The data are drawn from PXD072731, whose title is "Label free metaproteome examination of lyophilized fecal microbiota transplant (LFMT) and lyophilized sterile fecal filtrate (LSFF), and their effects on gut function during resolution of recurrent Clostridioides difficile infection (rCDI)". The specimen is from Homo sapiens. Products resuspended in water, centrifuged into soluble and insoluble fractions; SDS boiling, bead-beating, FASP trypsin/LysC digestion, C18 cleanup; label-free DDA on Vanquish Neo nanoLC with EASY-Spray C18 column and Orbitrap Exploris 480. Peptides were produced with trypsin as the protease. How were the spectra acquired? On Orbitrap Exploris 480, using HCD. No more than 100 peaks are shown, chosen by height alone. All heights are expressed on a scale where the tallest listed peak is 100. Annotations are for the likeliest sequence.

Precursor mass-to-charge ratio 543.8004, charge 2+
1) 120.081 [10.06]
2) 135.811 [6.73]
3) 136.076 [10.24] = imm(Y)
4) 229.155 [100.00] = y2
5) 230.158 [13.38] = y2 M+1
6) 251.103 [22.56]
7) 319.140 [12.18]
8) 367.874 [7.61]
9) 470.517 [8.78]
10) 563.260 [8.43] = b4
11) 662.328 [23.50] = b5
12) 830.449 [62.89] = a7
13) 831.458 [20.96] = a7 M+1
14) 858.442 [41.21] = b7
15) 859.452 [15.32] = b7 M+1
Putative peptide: NRYEVPVPL
Conf.: 80%
Neutral mass: 1085.586 Da